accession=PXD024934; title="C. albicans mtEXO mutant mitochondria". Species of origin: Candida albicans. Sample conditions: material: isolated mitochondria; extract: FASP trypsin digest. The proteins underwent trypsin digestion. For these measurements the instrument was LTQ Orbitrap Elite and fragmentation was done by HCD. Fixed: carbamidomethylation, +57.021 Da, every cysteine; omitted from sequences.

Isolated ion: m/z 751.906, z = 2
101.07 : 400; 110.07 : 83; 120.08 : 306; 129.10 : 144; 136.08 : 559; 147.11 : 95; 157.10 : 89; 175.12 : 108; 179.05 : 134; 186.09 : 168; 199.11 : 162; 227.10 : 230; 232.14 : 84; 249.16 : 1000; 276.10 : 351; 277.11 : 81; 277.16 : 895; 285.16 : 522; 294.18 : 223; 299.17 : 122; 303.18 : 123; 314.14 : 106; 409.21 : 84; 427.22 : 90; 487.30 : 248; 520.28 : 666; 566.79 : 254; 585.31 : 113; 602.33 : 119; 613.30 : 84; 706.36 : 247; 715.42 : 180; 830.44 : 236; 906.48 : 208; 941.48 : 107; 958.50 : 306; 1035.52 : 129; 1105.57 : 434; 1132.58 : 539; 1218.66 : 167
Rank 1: VGQLFQDLDALAGR, probability 99%
Elemental formula: C66H107N19O21; Intensity explained: 37%; Bonds covered: 11 of 13; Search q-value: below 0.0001; Protein's organism: Candida albicans; Residues whose order the peaks leave open: V1-G2, A10-L11
Fragment annotation:
m/z 285.16: b(3)
m/z 1105.57: y(10)
m/z 101.07: imm(Q)
m/z 120.08: imm(F)
m/z 958.50: y(9)
m/z 487.30: y(5)
m/z 830.44: y(8)
m/z 715.42: y(7)
m/z 1218.66: y(11)
m/z 129.10: a(2)
m/z 303.18: y(3)
m/z 299.17: internal GQL
m/z 602.33: y(6)
m/z 585.31: y(6)-NH3
m/z 175.12: y(1)
m/z 941.48: y(9)-NH3
m/z 157.10: b(2)
m/z 232.14: y(2)